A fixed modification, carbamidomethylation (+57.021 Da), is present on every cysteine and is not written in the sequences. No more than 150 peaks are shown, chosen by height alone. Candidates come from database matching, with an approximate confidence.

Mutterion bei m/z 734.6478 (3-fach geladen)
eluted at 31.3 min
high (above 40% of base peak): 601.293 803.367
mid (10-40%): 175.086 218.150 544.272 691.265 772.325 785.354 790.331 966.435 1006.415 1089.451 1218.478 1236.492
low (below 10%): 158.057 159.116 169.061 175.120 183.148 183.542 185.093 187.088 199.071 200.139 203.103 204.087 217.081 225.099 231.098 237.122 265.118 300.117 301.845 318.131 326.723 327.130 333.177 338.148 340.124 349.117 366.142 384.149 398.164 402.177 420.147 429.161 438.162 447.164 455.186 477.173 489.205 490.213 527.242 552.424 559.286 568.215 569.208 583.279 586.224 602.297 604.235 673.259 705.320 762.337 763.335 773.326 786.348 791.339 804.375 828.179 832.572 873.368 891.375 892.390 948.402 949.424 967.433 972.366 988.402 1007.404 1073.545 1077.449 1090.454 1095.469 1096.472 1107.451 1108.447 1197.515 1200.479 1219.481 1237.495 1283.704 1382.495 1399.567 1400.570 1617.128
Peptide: TYHSDSVTDTEYW[Oxidation]GPNDAK
Reliability: 0.90
Molecular formula: C95H132N24O37; Calculated mass: 2200.9185 Da; Precursor mass error: +1.4 ppm; Explained intensity: 83%; Bond coverage: 15 of 18; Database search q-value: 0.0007; Measured neutral mass: 2200.922 Da; Stretches of unproven order: T1-Y2, P15-N16, A18-K19
Peak labels:
ion	m/z
int. TD-H2O	199.07
y2-H2O	200.14
int. TE-CO	203.10
int. TD	217.08
y2	218.15
int. HS	225.10
int. TE	231.10
a2	237.12
b2	265.12
int. TDT-H2O	300.12
int. TDT	318.13
int. PND	327.13
y3	333.18
int. YW[Oxidation]-CO	338.15
int. HSD	340.12
int. YW[Oxidation]	366.14
int. GPND	384.15
int. PNDA	398.16
b3	402.18
b4	489.21
y5-NH3	527.24
y5	544.27
y6-H2O	583.28
b5-H2O	586.22
y6	601.29
y6 isotope	602.30
b5	604.24
b6-H2O	673.26
b6	691.27
a7	762.34
a7 isotope	763.34
b7-H2O	772.33
b7-H2O isotope	773.33
y7-H2O	785.35
b7	790.33
b7 isotope	791.34
y7	803.37
y7 isotope	804.38
b8-H2O	873.37
b8	891.38
y8-H2O	948.40
y8	966.44
y8 isotope	967.43
b9-H2O	988.40
b9	1006.42
y9-H2O	1077.45
b10-H2O	1089.45
b10-H2O isotope	1090.45
y9	1095.47
y9 isotope	1096.47
b10	1107.45
b10 isotope	1108.45
b11-H2O	1218.48
b11-H2O isotope	1219.48
b11	1236.49
b11 isotope	1237.50
b12	1399.57
b12 isotope	1400.57

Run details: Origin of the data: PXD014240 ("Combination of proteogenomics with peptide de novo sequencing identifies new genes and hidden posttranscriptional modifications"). Source organism: Sordaria macrospora. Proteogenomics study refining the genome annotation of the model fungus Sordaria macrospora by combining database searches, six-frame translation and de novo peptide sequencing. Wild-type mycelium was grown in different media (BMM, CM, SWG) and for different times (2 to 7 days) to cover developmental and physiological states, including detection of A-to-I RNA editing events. Sample conditions: strain: R19027 (wild type); genotype: wild type; genome: PRJNA391581; material: mycelium; time: 7 days; medium: BMM liquid medium; method: trypsin digestion, pH 8. Digestion was done with trypsin.